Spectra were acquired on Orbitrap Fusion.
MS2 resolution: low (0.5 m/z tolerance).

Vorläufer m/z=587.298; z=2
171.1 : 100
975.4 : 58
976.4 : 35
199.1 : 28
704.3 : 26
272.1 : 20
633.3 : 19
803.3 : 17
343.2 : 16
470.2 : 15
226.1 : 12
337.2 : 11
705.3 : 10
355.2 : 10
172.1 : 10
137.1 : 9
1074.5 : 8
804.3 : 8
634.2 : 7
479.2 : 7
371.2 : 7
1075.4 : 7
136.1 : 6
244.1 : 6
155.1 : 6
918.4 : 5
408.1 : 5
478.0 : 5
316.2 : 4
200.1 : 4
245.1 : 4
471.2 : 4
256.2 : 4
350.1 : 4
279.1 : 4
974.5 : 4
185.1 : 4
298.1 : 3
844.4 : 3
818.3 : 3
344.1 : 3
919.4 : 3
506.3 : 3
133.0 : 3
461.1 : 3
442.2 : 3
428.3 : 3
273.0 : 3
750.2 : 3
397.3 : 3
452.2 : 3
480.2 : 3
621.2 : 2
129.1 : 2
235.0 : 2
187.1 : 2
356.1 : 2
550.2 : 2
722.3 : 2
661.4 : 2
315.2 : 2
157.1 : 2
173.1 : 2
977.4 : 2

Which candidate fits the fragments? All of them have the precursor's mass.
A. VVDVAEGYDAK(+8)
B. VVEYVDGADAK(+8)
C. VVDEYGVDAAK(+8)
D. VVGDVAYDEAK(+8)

VVGDVAYDEAK(+8), candidate D. b and y ion matches: 5 for A, 7 for B, 6 for C and 13 for D.

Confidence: 0.99
Ion assignments: {"155.1": "y1", "226.1": "y2", "355.2": "y3", "633.3": "y5", "803.3": "y7", "918.4": "y8", "975.4": "y9", "1074.5": "y10", "199.1": "b2", "256.2": "b3", "371.2": "b4", "137.1": "y1-H2O", "337.2": "y3-H2O", "171.1": "a2", "343.2": "a4", "442.2": "a5", "470.2": "y4 or b5", "704.3": "y6 or b7", "136.1": "immonium Y", "356.1": "y3 isotope", "634.2": "y5 isotope", "804.3": "y7 isotope", "919.4": "y8 isotope", "976.4": "y9 isotope", "1075.4": "y10 isotope"}